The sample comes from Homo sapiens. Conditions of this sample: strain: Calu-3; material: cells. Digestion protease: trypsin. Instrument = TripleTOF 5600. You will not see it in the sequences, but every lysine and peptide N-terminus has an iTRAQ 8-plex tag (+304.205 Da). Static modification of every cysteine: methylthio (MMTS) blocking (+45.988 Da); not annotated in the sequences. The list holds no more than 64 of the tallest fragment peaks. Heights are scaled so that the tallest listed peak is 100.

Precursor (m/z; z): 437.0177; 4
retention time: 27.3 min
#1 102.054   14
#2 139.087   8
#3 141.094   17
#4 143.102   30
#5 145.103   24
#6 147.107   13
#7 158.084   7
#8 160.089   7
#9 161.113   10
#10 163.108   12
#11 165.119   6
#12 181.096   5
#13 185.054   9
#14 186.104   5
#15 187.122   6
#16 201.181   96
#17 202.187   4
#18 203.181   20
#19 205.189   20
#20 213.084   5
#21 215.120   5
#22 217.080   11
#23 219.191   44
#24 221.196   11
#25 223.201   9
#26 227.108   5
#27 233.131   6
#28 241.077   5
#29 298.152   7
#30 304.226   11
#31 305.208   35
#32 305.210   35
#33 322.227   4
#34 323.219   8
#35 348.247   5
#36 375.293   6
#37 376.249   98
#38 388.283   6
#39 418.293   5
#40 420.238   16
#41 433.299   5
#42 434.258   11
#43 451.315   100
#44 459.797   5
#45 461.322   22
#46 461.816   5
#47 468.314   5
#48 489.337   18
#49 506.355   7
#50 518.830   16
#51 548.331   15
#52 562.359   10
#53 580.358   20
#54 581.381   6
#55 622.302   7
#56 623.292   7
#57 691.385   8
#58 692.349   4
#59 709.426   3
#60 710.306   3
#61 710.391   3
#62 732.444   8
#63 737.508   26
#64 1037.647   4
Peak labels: 451.315 -> y1 +K, 580.358 -> y2 +E, 376.249 -> b1 +A, 489.337 -> b2 +L, 461.322 -> b3^2 +K, 518.830 -> b4^2 +D, 562.359 -> y2-H2O, 691.385 -> y3-H2O, 102.054 -> immonium E, 305.210 -> cleaved tag
Sequence: ALKDEEK - highly likely
Formula: C56[13C]21H133N18[15N]3O23; Theoretical neutral mass: 1744.0499 Da; Error: -4.7 ppm; Share of listed intensity explained: 35%; Backbone bonds with an ion: 6 of 6